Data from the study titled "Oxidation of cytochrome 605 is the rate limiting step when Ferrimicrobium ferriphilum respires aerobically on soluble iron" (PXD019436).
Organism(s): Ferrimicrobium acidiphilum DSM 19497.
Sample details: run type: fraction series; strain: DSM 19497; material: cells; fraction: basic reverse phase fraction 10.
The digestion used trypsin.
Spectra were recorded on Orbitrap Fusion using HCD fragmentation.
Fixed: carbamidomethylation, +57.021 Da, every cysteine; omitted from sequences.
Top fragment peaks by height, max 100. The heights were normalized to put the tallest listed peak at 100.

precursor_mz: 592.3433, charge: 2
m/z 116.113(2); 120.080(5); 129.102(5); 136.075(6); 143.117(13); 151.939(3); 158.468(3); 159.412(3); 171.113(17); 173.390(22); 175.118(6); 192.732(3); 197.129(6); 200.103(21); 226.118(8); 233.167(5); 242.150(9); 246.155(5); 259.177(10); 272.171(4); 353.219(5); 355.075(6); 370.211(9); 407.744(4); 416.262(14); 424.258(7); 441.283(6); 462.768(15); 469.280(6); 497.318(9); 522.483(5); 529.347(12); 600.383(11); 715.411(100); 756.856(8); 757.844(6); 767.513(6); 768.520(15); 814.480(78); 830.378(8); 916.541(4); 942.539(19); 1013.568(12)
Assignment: GLAQVN(+0.98)ALGLAR
Probability correct: 0.99
Chemical formula: C51H90N16O16
Calculated monoisotopic mass: 1182.6721 Da
Error: -0.0 ppm
Explained intensity: 66%
Bonds covered: 9 of 11
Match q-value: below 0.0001
Protein match: Lipoprotein (FEAC_01830, A0A0D8FYD6)
Protein positions: 56-67
Protein's organism: Ferrimicrobium acidiphilum
Observed mass: 1182.672 Da
Explained peaks:
a2 143.117
b2 171.113
y1 175.118
int(AQ) 200.103
b3 242.150
y2 246.155
b4 370.211
y8++ 407.744
y4 416.262
a5 441.283
b5 469.280
y5 529.347
y6 600.383
y7 715.411
y8 814.480
y9 942.539
y10 1013.568